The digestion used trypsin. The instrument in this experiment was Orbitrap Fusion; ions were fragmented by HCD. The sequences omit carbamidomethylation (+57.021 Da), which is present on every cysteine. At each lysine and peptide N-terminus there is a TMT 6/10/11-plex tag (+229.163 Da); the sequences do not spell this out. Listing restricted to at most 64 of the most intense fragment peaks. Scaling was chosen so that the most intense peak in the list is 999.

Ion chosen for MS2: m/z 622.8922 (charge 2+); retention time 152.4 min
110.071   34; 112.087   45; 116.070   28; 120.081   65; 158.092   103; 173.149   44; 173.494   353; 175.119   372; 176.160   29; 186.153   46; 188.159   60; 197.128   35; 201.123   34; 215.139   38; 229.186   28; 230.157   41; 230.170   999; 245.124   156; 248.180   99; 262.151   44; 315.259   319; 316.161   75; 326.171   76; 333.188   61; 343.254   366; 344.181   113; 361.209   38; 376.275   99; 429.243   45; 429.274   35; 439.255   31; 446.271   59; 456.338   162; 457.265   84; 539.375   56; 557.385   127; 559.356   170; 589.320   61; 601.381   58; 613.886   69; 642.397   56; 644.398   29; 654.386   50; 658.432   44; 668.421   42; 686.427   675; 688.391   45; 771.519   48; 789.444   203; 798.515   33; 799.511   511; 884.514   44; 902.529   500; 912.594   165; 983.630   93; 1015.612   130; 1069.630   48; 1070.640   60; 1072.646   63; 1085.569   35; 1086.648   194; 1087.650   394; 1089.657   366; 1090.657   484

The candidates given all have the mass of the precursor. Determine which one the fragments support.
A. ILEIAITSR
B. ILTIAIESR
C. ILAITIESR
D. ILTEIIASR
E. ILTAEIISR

Candidate D: ILTEIIASR. Matches among the b and y ions: 7 for A, 9 for B, 7 for C, 15 for D and 9 for E.

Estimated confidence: firm
Matched peaks: tag ion 230.170, b4+ 686.427, b5+ 799.511, y8+ 902.529, y1+ 175.119, b1+ 343.254, a1+ 315.259, y7+ 789.444, y5+ 559.356, b6+ 912.594, b2+ 456.338, y2-NH3+ 245.124, b3+ 557.385, LTE internal 344.181, y1-NH3+ 158.092, b7+ 983.630, LTEI internal 457.265, LTE-H2O internal 326.171, y3-NH3+ 316.161, precursor-H2O++ 613.886, y3+ 333.188, y4+ 446.271, b3-H2O+ 539.375, a5+ 771.519, y4-NH3+ 429.243, Imm-R-NH3 112.087, y6+ 688.391, a4+ 658.432, y8-H2O+ 884.514, y2+ 262.151, b4-H2O+ 668.421, LT internal 215.139, LT-H2O internal 197.128